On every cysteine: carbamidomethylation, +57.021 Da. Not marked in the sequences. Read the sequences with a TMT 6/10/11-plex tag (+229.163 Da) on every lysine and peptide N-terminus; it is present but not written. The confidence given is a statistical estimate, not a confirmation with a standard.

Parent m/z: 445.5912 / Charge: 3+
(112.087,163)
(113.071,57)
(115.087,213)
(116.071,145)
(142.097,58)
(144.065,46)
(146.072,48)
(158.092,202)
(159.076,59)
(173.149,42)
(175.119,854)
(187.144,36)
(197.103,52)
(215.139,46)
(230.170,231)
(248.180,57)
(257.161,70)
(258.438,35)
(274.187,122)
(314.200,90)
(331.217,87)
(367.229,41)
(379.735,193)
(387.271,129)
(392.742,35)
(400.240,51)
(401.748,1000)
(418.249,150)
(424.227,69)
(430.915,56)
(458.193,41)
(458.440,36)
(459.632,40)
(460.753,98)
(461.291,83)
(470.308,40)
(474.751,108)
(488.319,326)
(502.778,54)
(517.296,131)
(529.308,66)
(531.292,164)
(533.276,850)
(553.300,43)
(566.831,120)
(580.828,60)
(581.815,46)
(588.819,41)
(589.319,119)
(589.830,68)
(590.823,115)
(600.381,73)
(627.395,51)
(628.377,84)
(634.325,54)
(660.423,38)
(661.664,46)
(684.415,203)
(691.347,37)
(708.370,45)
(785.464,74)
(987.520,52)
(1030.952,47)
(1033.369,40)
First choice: TSDTGRTLVR (0.99)
Chemical formula: C52[13C]4H100N17[15N]O19; Precursor mass error: +0.1 ppm; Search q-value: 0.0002; Protein: Collagen alpha-1(XII) chain (Col12a1, Q60847); Precursor neutral mass: 1333.752 Da
Labelled peaks: 112.09 (imm R-17) | 158.09 (y1-17) | 159.08 (int TG) | 175.12 (y1) | 187.14 (int TL-28) | 215.14 (int TL) | 230.17 (intact tag) | 257.16 (y2-17) | 274.19 (y2) | 314.20 (y5-17^2+) | 331.22 (b1) | 387.27 (y3) | 392.74 (y7-18^2+) | 400.24 (b2-18) | 401.75 (y7^2+) | 418.25 (b2) | 424.23 (b6^2+) | 470.31 (y4-18) | 474.75 (b7^2+) | 488.32 (y4) | 502.78 (y9^2+) | 531.29 (b8^2+) | 533.28 (b3) | 580.83 (b9^2+) | 627.40 (y5-17) | 634.33 (b4) | 684.42 (y6-17) | 691.35 (b5) | 785.46 (y7-17) | 987.52 (y9-17)

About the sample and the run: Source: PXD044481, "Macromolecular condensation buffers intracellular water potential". organism=Mus musculus. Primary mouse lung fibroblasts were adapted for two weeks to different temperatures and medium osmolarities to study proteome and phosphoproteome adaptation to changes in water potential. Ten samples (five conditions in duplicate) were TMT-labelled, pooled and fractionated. Conditions of this sample: material: primary lung fibroblasts; tmt channels: control, hypoosmotic, hyperosmotic, low temperature, high temperature (duplicates) mixed in one run. The digestion used trypsin. Instrument: Q Exactive, HCD.